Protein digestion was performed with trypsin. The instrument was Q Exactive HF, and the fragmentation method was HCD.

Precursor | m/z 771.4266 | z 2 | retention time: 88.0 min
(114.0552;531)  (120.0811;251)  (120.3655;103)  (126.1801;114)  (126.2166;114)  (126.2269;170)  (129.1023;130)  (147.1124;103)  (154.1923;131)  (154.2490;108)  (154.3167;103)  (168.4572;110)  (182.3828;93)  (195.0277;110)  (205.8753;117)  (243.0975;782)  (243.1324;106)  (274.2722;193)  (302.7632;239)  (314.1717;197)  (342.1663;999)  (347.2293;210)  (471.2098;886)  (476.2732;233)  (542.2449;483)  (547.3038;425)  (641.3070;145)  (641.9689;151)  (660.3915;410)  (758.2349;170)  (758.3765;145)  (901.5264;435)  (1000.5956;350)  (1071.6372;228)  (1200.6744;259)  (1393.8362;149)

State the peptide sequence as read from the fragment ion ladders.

The precursor at m/z 771.4266, charge 2+, has a neutral mass of 1540.839 Da.

In the y series, reading runs from the C-terminus and begins at water plus a proton (19.018):
y1 147.1124: +128.0946 = K
y3 347.2293: +200.1169 = possibly L/I + S, or T + V (order not shown)
y4 476.2732: +129.0439 = E
y5 547.3038: +71.0306 = A
y6 660.3915: +113.0877 = L/I
y8 901.5264: +241.1349 = possibly L/I + Q (order not shown)
y9 1000.5956: +99.0692 = V
y10 1071.6372: +71.0416 = A
y11 1200.6744: +129.0372 = E
From the end of the y ladder to the whole peptide (MH+): 341.17 = residues left unassigned

Here is the b series, read from the N-terminus and starting from a proton (1.007):
b1 114.0552: +113.0479 = A with the terminal +42.01
b2 243.0975: +129.0423 = E
b3 342.1663: +99.0688 = V
b4 471.2098: +129.0435 = E
b5 542.2449: +71.0351 = A
b6 641.3070: +99.0621 = V

From these steps alone: [Acetyl]-AEVEAV[241.1349]LAE[200.1169]K. L is written for L/I.

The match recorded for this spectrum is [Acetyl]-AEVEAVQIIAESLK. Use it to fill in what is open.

- QI: calculated 241.143, observed 241.1349
- SL: calculated 200.116, observed 200.1169
Calculated mass 1540.835 Da; observed 1540.839 Da.

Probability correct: 99%
Matched peaks:
ion	m/z
b1	114.0552
y1-H2O	129.1023
y1	147.1124
b2	243.0975
a3	314.1717
b3	342.1663
y3	347.2293
b4	471.2098
y4	476.2732
b5	542.2449
y5	547.3038
b6	641.3070
y6	660.3915
y8	901.5264
y9	1000.5956
y10	1071.6372
y11	1200.6744